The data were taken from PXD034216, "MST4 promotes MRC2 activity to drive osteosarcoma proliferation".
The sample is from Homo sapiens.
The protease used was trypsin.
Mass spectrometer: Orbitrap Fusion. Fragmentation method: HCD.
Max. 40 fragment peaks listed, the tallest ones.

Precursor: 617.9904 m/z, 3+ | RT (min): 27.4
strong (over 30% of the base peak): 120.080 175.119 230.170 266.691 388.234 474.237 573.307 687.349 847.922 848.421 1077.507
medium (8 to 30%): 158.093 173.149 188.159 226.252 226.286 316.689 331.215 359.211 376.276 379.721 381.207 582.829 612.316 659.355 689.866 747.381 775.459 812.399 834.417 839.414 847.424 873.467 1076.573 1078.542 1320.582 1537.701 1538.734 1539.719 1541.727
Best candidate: (tmt)-EDVNFQDNEK(tmt)R
Estimated confidence: firm
Formula: C73[13C]8H128N20[15N]2O27; Theoretical neutral mass: 1850.9528 Da; Error: -1.9 ppm; Share of listed intensity explained: 64%; Backbone bonds with an ion: 9 of 10; Measured neutral mass: 1850.949 Da; Residues the ladder does not order: Q6-D7
Peak labels: 120.080: imm(F); 158.093: y1-NH3+; 175.119: y1+; 230.170: intact tag; 266.691: y2++; 331.215: y3++; 359.211: b1+; 379.721: y4-NH3++; 388.234: y4++; 474.237: b2+; 573.307: b3+; 612.316: p-NH3+++; 659.355: a4+; 687.349: b4+; 689.866: y9++; 747.381: y10++; 775.459: y4+; 834.417: b5+; 873.467: y5-NH3+; 1077.507: b7+; 1320.582: b9+